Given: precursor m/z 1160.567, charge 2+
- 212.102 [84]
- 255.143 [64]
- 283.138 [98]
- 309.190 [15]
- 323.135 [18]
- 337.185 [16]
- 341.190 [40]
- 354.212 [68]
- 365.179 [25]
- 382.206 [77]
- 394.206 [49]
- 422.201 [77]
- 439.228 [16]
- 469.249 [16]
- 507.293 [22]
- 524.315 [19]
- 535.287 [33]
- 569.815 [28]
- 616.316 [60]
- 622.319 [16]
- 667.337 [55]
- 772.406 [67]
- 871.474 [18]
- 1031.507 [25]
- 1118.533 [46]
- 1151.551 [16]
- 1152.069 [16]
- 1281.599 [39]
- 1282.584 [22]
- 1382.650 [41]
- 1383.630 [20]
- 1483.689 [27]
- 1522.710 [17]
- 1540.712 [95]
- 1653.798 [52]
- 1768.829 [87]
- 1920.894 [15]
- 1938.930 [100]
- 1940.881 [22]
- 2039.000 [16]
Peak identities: 212.102: b2+; 255.143: a3+; 283.138: b3+; 341.190: y3+; 354.212: a4+; 382.206: b4+; 439.228: b5+; 469.249: y4+; 616.316: y5+; 667.337: b7+; 772.406: y7+; 871.474: y8+; 1031.507: y9+; 1118.533: y10+; 1151.551: precursor-H2O++; 1281.599: y11+; 1382.650: y12+; 1483.689: y13+; 1522.710: y14-H2O+; 1540.712: y14+; 1653.798: y15+; 1768.829: y16+; 1938.930: y18+
Proposed sequence: (cam)-GPAVGIDLGTTYSC(cam)VGVFQHGK [60%] or something else [40%]
Observed mass: 2319.119 Da

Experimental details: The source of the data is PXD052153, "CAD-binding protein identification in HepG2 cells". The biological source of the sample is Homo sapiens. Conditions of this sample: strain: HepG2; material: cell lysate; genotype: stable expression of FLAG-tagged CAD; treatment: pull-down with bait FLAG-CAD; extract: anti-FLAG M2 affinity purification, on-bead tryptic digest. Digestion of the proteins employed trypsin. Which instrument and fragmentation? Q Exactive and HCD.